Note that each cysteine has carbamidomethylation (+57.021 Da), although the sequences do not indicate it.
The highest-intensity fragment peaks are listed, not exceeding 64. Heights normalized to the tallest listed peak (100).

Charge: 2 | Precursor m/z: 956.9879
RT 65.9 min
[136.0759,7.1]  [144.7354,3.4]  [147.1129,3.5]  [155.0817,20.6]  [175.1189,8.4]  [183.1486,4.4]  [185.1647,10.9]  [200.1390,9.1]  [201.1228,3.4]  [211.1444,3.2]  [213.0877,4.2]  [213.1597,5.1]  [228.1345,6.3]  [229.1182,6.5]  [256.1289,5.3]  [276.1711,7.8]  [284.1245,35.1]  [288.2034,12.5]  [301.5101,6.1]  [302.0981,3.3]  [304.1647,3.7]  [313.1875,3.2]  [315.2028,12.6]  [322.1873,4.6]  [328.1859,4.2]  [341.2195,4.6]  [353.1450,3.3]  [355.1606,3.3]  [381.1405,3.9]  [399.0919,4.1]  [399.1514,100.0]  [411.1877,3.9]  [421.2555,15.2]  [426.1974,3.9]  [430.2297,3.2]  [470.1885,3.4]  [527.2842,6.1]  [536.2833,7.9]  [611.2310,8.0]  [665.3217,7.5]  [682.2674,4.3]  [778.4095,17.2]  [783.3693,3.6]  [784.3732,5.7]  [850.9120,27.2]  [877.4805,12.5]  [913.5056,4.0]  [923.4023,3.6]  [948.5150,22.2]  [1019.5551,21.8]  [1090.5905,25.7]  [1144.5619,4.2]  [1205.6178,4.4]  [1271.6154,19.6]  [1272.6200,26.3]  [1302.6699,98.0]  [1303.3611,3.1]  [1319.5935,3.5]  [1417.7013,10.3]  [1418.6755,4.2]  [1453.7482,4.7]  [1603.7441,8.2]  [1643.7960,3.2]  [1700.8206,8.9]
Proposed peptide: VLPGEDPDAAAVLEDVFR
Conf.: 99%
Mods: none
Monoisotopic mass: 1911.9578 Da
Error: +1.8 ppm
Explained intensity: 69%
Bonds covered: 14 of 17
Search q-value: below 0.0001
Precursor neutral mass: 1911.961 Da
Residues whose order the peaks leave open: V1-L2, P3-E5
Fragment assignments: 155.0817 (int. PG), 175.1189 (y1), 183.1486 (int. LP-CO), 185.1647 (a2), 211.1444 (int. LP), 213.0877 (int. DP), 213.1597 (b2), 284.1245 (int. PGE), 302.0981 (int. GED), 313.1875 (int. AAAV), 322.1873 (y2), 355.1606 (int. PDAA), 399.1514 (int. PGED), 421.2555 (y3), 426.1974 (int. PDAAA), 536.2833 (y4), 611.2310 (int. PGEDPD), 665.3217 (y5), 778.4095 (y6), 850.9120 (y16(2+)), 877.4805 (y7), 948.5150 (y8), 1019.5551 (y9), 1090.5905 (y10), 1205.6178 (y11), 1302.6699 (y12), 1417.7013 (y13), 1700.8206 (y16)

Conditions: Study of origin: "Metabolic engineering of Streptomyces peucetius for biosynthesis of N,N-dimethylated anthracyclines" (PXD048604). Organism of origin: Streptomyces peucetius subsp. caesius. Digestion protease: trypsin. Instrument and fragmentation method: Q Exactive HF, HCD.